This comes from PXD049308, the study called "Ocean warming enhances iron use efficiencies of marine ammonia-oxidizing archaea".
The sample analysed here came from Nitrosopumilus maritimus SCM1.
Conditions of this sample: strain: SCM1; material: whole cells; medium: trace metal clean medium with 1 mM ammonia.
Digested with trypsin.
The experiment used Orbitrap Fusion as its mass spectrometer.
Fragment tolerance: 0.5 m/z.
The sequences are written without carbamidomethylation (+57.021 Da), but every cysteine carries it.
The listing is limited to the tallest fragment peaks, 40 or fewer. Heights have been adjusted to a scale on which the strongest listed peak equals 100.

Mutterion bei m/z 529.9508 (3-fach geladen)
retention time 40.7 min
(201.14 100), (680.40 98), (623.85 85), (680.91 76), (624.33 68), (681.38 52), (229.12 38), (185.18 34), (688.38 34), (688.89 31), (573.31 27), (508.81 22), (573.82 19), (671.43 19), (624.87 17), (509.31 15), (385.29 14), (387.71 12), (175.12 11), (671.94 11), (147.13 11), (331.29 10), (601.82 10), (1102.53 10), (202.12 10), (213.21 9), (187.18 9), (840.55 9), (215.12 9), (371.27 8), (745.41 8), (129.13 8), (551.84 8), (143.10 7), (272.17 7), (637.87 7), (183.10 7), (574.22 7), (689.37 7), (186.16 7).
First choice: DLLTELENESIRR
Probability correct: 0.99
Chemical formula: C66H114N20O25
Calculated mass: 1586.8264 Da
Share of listed intensity explained: 41%
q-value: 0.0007
From protein: ferredoxin--NADP(+) reductase (Nmar_0253, A9A321)
Residues: 168-180
Taxon: Nitrosopumilus maritimus
Observed mass: 1586.831 Da
Fragment assignments:
(201.14 100) a2, (680.40 98) y11²⁺, (623.85 85) y10²⁺, (680.91 76) ?, (624.33 68) ?, (681.38 52) ?, (229.12 38) b2, (185.18 34) ?, (688.38 34) ?, (688.89 31) ?, (573.31 27) ?, (508.81 22) y8²⁺, (573.82 19) ?, (671.43 19) y11-H2O²⁺, (624.87 17) ?, (509.31 15) ?, (385.29 14) ?, (387.71 12) y6²⁺, (175.12 11) y1, (671.94 11) ?, (147.13 11) ?, (331.29 10) y2, (601.82 10) ?, (1102.53 10) ?, (202.12 10) ?, (213.21 9) ?, (187.18 9) ?, (840.55 9) ?, (215.12 9) ?, (371.27 8) ?, (745.41 8) ?, (129.13 8) ?, (551.84 8) ?, (143.10 7) ?, (272.17 7) ?, (637.87 7) ?, (183.10 7) ?, (574.22 7) ?, (689.37 7) ?, (186.16 7) ?.